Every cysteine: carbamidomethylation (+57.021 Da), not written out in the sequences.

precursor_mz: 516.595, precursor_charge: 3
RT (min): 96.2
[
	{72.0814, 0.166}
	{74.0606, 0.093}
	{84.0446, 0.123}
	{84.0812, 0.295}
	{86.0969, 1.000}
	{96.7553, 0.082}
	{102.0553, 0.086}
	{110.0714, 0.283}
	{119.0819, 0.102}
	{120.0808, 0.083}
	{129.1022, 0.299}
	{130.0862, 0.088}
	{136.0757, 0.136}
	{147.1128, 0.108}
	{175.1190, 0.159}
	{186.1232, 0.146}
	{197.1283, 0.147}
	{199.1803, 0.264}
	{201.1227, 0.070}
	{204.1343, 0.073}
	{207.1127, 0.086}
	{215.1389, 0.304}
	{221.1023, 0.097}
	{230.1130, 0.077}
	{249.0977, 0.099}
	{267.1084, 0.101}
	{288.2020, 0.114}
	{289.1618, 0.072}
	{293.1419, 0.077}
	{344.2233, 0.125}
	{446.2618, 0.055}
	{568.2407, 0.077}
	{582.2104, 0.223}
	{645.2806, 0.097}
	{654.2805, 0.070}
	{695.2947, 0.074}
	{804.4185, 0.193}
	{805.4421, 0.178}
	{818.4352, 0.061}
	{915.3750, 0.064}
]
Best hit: EHSFGTSDLKEIGK
Confidence in the match: 0.90
Alternative assignments: none in contention
Modified residues: none; Formula: C67H106N18O24; Calculated monoisotopic mass: 1546.7627 Da; Matched intensity: 51%; Backbone bonds with an ion: 5 of 13
Explained peaks:
86.0969	L/I immonium
129.1022	y1-H2O
84.0812	K-NH3 immonium
110.0714	H immonium
186.1232	y2-H2O
344.2233	y6^2
84.0446	E-H2O immonium
147.1128	y1
267.1084	b2
249.0977	b2-H2O
74.0606	y1^2
130.0862	y1-NH3
102.0553	a1
120.0808	F immonium
204.1343	y2
446.2618	y4

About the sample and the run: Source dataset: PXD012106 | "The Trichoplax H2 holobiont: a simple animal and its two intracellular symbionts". Sample from Trichoplax sp. H2. The sample: material: whole animals. Enzyme used for proteolysis: trypsin. Instrument: Q Exactive, HCD.